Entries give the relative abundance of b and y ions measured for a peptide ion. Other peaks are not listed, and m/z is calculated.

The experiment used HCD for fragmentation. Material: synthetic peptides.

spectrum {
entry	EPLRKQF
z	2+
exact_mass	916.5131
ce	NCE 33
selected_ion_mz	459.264
166.086 = 100 "y1"
294.145 = 18 "y2"
376.724 = 93 "b6²⁺"
394.742 = 78 "y6²⁺"
422.240 = 9 "y3"
578.341 = 36 "y4"
624.383 = 22 "b5"
691.425 = 49 "y5"
752.441 = 40 "b6"
788.478 = 22 "y6"
}

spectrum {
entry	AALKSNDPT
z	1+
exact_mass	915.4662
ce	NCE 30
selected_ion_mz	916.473
217.118 = 15 "y2"
256.166 = 11 "b3"
384.261 = 16 "b4"
471.293 = 16 "b5"
585.336 = 14 "b6"
661.315 = 22 "y6"
700.362 = 100 "b7"
774.399 = 8 "y7"
}

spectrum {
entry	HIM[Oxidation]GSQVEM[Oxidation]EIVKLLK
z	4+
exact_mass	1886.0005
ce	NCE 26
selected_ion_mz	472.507
147.113 = 21 "y1"
199.596 = 11 "b3²⁺"
251.150 = 14 "b2"
260.197 = 5 "y2"
271.623 = 12 "b5²⁺"
398.186 = 5 "b3"
406.577 = 5 "y10³⁺"
455.207 = 23 "b4"
495.307 = 18 "y8²⁺"
501.376 = 4 "y4"
542.239 = 20 "b5"
559.828 = 50 "y9²⁺"
600.444 = 12 "y5"
609.362 = 100 "y10²⁺"
670.298 = 30 "b6"
673.392 = 20 "y11²⁺"
713.528 = 5 "y6"
842.571 = 5 "y7"
1118.649 = 4 "y9"
}

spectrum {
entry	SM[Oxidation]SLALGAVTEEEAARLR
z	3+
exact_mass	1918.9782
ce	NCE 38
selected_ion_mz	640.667
175.119 = 35 "y1"
235.075 = 74 "b2"
288.203 = 10 "y2"
293.693 = 6 "y5²⁺"
322.107 = 38 "b3"
358.214 = 8 "y6²⁺"
422.735 = 14 "y7²⁺"
435.191 = 2 "b4"
444.304 = 3 "y3"
487.257 = 4 "y8²⁺"
506.228 = 2 "b5"
515.341 = 3 "y4"
537.781 = 16 "y9²⁺"
586.378 = 13 "y5"
587.315 = 14 "y10²⁺"
622.833 = 16 "y11²⁺"
651.344 = 93 "y12²⁺"
707.886 = 73 "y13²⁺"
715.421 = 9 "y6"
743.405 = 100 "y14²⁺"
799.947 = 28 "y15²⁺"
843.463 = 81 "y16²⁺"
844.464 = 37 "y7"
973.506 = 7 "y8"
1074.554 = 16 "y9"
1076.529 = 1 "b11"
1173.622 = 6 "y10"
1244.659 = 3 "y11"
1301.681 = 9 "y12"
1414.765 = 2 "y13"
1485.802 = 1 "y14"
}

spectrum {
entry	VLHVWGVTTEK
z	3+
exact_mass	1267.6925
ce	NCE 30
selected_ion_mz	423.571
147.113 = 21 "y1"
213.160 = 4 "b2"
239.629 = 10 "y4²⁺"
276.155 = 24 "y2"
318.187 = 3 "b5²⁺"
350.219 = 63 "b3"
377.203 = 34 "y3"
396.232 = 4 "b7²⁺"
449.287 = 14 "b4"
460.248 = 6 "y8²⁺"
478.251 = 100 "y4"
528.777 = 19 "y9²⁺"
577.319 = 11 "y5"
585.319 = 14 "y10²⁺"
634.341 = 33 "y6"
692.388 = 84 "b6"
791.456 = 7 "b7"
820.420 = 17 "y7"
919.488 = 20 "y8"
}

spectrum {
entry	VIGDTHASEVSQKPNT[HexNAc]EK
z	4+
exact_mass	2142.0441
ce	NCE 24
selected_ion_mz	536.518
213.160 = 13 "b2"
586.955 = 5 "y14³⁺"
617.320 = 1 "y9²⁺"
625.297 = 1 "y15³⁺"
644.304 = 100 "y16³⁺"
681.999 = 19 "y17³⁺"
725.357 = 2 "y11²⁺"
760.876 = 2 "y12²⁺"
791.378 = 2 "y5"
}

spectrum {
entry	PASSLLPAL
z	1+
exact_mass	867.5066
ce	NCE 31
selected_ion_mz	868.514
169.097 = 33 "b2"
203.139 = 16 "y2"
300.192 = 74 "y3"
343.161 = 33 "b4"
413.276 = 33 "y4"
456.245 = 100 "b5"
569.329 = 95 "b6"
666.382 = 57 "b7"
737.419 = 25 "b8"
}

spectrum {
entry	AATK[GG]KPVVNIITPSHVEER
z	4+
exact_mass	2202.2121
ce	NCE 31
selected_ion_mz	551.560
143.081 = 23 "b2"
175.119 = 7 "y1"
244.129 = 6 "b3"
304.162 = 16 "y2"
335.169 = 22 "y5²⁺"
378.685 = 6 "y6²⁺"
427.212 = 88 "y7²⁺"
433.204 = 12 "y3"
455.279 = 6 "b8²⁺"
477.736 = 82 "y8²⁺"
512.301 = 7 "b9²⁺"
532.273 = 28 "y4"
534.278 = 40 "y9²⁺"
573.325 = 6 "y15³⁺"
590.820 = 13 "y10²⁺"
614.362 = 4 "b5"
647.841 = 23 "y11²⁺"
669.331 = 12 "y5"
687.720 = 13 "y17³⁺"
697.375 = 6 "y12²⁺"
756.363 = 8 "y6"
795.436 = 12 "y14²⁺"
810.483 = 7 "b7"
853.416 = 100 "y7"
859.483 = 5 "y15²⁺"
909.552 = 5 "b8"
954.464 = 52 "y8"
1023.595 = 4 "b9"
1067.548 = 22 "y9"
}

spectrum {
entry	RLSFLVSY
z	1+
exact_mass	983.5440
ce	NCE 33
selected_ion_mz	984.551
270.192 = 28 "b2"
357.224 = 22 "b3"
504.293 = 22 "b4"
617.377 = 56 "b5"
716.445 = 64 "b6"
803.477 = 100 "b7"
}

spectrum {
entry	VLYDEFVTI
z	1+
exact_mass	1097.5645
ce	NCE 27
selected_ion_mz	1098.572
213.160 = 16 "b2"
233.150 = 8 "y2"
332.218 = 4 "y3"
620.293 = 46 "b5"
767.361 = 100 "b6"
866.429 = 34 "b7"
967.477 = 16 "b8"
}

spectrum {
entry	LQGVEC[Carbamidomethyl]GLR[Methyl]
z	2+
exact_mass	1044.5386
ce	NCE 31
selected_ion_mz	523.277
189.135 = 4 "y1"
242.150 = 22 "b2"
299.171 = 9 "b3"
359.240 = 6 "y3"
398.240 = 1 "b4"
466.735 = 3 "y8²⁺"
519.271 = 13 "y4"
648.313 = 24 "y5"
747.382 = 7 "y6"
804.403 = 100 "y7"
932.462 = 4 "y8"
}

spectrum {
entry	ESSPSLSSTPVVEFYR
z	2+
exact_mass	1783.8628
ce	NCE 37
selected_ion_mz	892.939
175.119 = 28 "y1"
338.182 = 9 "y2"
485.251 = 26 "y3"
614.293 = 17 "y4"
713.362 = 9 "y5"
812.430 = 8 "y6"
909.483 = 100 "y7"
1010.531 = 24 "y8"
1097.563 = 47 "y9"
1184.595 = 97 "y10"
1297.679 = 28 "y11"
1384.711 = 20 "y12"
1481.763 = 12 "y13"
}

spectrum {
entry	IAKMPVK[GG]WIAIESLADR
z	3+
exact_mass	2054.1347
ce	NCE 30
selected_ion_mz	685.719
175.119 = 14 "y1"
185.128 = 14 "b2"
290.146 = 3 "y2"
313.223 = 10 "b3"
361.183 = 7 "y3"
441.765 = 3 "b7²⁺"
444.264 = 23 "b4"
474.267 = 5 "y4"
534.805 = 11 "b8²⁺"
541.317 = 2 "b5"
561.299 = 29 "y5"
591.347 = 8 "b9²⁺"
626.865 = 6 "b10²⁺"
640.385 = 8 "b6"
683.407 = 2 "b11²⁺"
690.342 = 46 "y6"
708.386 = 5 "y11²⁺"
757.920 = 2 "y12²⁺"
791.445 = 2 "b13²⁺"
803.426 = 45 "y7"
806.446 = 16 "y13²⁺"
871.967 = 7 "y14²⁺"
874.463 = 100 "y8"
882.523 = 9 "b7"
936.014 = 7 "y15²⁺"
971.533 = 5 "y16²⁺"
987.547 = 24 "y9"
1068.602 = 13 "b8"
1173.626 = 13 "y10"
1181.686 = 2 "b9"
1252.724 = 3 "b10"
}